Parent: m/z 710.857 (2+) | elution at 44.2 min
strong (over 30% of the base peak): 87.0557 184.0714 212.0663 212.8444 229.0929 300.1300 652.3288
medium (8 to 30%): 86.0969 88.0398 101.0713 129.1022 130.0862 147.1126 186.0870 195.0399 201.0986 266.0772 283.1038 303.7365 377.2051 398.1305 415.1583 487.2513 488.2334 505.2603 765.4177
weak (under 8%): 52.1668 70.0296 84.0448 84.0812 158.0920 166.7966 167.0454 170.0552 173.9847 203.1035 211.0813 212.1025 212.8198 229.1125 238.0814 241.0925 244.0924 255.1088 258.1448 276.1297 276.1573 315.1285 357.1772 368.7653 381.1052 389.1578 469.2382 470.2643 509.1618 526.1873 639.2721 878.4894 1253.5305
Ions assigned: 147.1126 is y1 | 276.1573 is y2 | 377.2051 is y3 | 505.2603 is y4 | 652.3288 is y5 | 765.4177 is y6 | 878.4894 is y7 | 229.0929 is b2 | 300.1300 is b3 | 415.1583 is b4 | 129.1022 is y1-H2O | 130.0862 is y1-NH3 | 258.1448 is y2-H2O | 487.2513 is y4-H2O | 488.2334 is y4-NH3 | 211.0813 is b2-H2O | 212.0663 is b2-NH3 | 283.1038 is b3-NH3 | 398.1305 is b4-NH3 | 526.1873 is b5-NH3 | 639.2721 is b6-NH3 | 87.0557 is a1 | 201.0986 is a2 | 158.0920 is int. NA-CO | 186.0870 is int. NA | 244.0924 is int. DQ | 315.1285 is int. ADQ | 357.1772 is int. DQL | 470.2643 is int. DQLI | 84.0448 is imm. E-H2O | 84.0812 is imm. K-NH3 | 86.0969 is imm. L/I | 88.0398 is imm. D | 101.0713 is imm. Q
Leading candidate: NNADQLIFQTEK 99%
Modifications: none
Explained intensity: 75%
Bonds covered: 10 of 11
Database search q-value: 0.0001
Organism: Fructobacillus tropaeoli

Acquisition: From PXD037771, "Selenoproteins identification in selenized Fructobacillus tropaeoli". organism=Fructobacillus tropaeoli. The sample: strain: CRL 2034; material: cell-free extract; medium: MRSf; time: 24 h growth; extract: size-exclusion chromatography selenium peak fraction, trypsin digest. Enzymatic digestion was performed using trypsin. MS/MS on Q Exactive HF, fragmentation by HCD.